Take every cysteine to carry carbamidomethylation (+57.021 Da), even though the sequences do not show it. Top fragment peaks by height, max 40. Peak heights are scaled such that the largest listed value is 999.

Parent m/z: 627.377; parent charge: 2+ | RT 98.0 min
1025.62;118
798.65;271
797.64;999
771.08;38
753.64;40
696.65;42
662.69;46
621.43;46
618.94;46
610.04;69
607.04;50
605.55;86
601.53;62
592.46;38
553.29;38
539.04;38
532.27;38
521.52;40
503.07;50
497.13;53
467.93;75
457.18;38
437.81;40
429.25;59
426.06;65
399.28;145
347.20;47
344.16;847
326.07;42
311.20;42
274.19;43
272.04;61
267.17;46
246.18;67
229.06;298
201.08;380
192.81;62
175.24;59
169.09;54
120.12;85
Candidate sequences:
- DLDIPVTLLVR, secure
Molecular formula: C57H100N14O17; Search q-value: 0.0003; Observed mass: 1252.739 Da; Order not shown by the fragments: D1-L2, P5-V6, T7-L9
Ion assignments:
175.24 y1
274.19 y2
601.53 y5
797.64 y7
399.28 y7^2+
1025.62 y9
229.06 b2
344.16 b3
457.18 b4
326.07 b3-H2O
201.08 a2
429.25 a4
798.65 y7 iso1

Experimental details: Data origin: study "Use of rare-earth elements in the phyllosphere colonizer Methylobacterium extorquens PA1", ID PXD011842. Species of origin: Methylorubrum extorquens PA1. For digestion, trypsin was used. Data were collected with HCD fragmentation on Orbitrap Fusion. MS2 resolution: low (0.5 m/z tolerance).